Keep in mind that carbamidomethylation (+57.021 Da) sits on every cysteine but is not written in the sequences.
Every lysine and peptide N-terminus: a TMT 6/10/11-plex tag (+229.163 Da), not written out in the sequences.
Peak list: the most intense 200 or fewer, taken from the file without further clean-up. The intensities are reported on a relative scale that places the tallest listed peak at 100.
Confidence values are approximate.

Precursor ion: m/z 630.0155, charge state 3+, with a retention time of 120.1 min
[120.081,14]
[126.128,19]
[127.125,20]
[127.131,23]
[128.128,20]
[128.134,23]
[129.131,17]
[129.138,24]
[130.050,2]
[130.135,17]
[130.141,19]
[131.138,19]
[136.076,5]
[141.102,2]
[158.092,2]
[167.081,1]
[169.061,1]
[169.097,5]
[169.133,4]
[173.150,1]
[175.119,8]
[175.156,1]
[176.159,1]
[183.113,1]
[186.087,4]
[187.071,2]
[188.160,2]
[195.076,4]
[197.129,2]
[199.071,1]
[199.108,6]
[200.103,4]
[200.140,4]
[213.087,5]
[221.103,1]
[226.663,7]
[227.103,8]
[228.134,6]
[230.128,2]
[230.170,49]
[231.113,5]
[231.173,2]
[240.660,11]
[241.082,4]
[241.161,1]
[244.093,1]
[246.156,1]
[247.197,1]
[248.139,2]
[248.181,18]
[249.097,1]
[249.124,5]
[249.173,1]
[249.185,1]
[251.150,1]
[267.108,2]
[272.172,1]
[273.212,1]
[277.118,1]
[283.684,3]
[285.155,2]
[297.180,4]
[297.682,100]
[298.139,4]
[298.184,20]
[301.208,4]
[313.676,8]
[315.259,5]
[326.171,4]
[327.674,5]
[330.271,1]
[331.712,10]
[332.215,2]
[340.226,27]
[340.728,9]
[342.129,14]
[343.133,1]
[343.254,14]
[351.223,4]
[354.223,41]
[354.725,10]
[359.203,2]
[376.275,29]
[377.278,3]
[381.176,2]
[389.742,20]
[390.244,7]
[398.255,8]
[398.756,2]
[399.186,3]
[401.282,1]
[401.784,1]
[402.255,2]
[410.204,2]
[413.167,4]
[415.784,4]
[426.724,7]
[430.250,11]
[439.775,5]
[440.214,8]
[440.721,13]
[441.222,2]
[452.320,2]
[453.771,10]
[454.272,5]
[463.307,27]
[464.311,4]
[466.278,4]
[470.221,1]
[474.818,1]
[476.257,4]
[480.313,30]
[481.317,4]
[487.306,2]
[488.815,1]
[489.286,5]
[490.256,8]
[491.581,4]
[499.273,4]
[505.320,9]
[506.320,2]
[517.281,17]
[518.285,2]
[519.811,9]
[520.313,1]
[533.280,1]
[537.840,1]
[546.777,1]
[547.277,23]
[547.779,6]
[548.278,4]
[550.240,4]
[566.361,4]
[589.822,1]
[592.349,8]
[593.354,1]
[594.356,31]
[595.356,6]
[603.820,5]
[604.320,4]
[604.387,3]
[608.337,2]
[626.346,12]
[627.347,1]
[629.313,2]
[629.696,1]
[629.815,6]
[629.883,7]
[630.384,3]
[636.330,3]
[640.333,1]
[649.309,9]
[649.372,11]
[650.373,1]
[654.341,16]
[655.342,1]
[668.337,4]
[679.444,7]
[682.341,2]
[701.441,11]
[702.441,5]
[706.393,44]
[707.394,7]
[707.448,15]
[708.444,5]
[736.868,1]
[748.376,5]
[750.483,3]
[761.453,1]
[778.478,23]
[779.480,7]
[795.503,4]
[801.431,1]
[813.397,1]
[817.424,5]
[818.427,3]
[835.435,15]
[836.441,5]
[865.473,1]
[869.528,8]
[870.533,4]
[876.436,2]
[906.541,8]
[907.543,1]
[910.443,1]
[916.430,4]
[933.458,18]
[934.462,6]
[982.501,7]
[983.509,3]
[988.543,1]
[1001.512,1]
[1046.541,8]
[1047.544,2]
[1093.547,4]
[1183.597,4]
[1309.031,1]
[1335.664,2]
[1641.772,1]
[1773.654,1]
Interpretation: LHNLAQFEGGESK (prob. 0.99)
PTMs: only the fixed ones
Chemical formula: C78[13C]8H136N20[15N]2O25
Precursor error: -0.5 ppm
Explained intensity: 60%
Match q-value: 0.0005
Protein match: Transformation/transcription domain-associated protein (TRRAP, Q9Y4A5)
Residues: 3822-3834
Protein's organism: Homo sapiens
Precursor neutral mass: 1887.025 Da
Order not fixed by the main ion series: none
Fragment assignments: b_3++ at 297.682, whole tag at 230.170, y_5 at 706.393, b_4++ at 354.223, b_3 at 594.356, b_2 at 480.313, y_1 at 376.275, y_2 at 463.307, tag reporter at 129.138, tag reporter at 127.131, tag reporter at 128.134, b_5 at 778.478, y_8-NH3++ at 547.277, tag reporter at 127.125, b_5++ at 389.742, b_3++ isotope at 298.184, tag reporter at 128.128, tag reporter at 130.141, tag reporter at 126.128, tag reporter at 131.138, tag reporter at 130.135, tag reporter at 129.131, y_6 at 835.435, F immonium at 120.081, b_1 at 343.254, y_4 at 649.372, b_2++ at 240.660, b_6++ at 453.771, b_4++ isotope at 354.725, b_6 at 906.541, y_3 at 592.349, b_5++ isotope at 390.244, y_7 at 982.501, b_5 isotope at 779.480, y_5 isotope at 707.394, int(NL) at 228.134, y_8-NH3++ isotope at 547.779, b_3 isotope at 595.356, b_12-NH3++ at 748.376, b_6++ isotope at 454.272, a_1 at 315.259, y_6 isotope at 836.441, y_6-H2O at 817.424, int(FE-CO) at 249.124, b_2 isotope at 481.317, y_2 isotope at 464.311, y_8-NH3++ 2nd isotope at 548.278, int(NL-CO) at 200.140, int(AQ) at 200.103, a_3 at 566.361, y_7 isotope at 983.509, y_6-H2O isotope at 818.427, y_1 isotope at 377.278, a_5 at 750.483, int(EG) at 187.071, whole tag isotope at 231.173, a_2 at 452.320, b_5-NH3 at 761.453, int(FE) at 277.118, b_6 isotope at 907.543, y_8-H2O++ at 546.777, y_4 isotope at 650.373, int(EGG) at 244.093, y_3 isotope at 593.354, b_2++ isotope at 241.161, b_10-NH3++ at 640.333, int(EG-H2O) at 169.061

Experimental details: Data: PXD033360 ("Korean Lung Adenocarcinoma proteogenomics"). Sampled organism(s): Homo sapiens. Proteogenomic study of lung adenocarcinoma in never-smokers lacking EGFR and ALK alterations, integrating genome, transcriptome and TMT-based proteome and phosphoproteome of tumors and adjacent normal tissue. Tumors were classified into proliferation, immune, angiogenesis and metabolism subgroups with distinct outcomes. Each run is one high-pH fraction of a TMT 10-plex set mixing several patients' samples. Sample conditions: material: lung tissue; clinical group: never-smoker lung adenocarcinoma without EGFR or ALK alteration; extract: tryptic peptides, high-pH reversed-phase fraction, global proteome; fraction: 2. Digestion protease: trypsin. Instrument used: Q Exactive. Fragmentation used: HCD.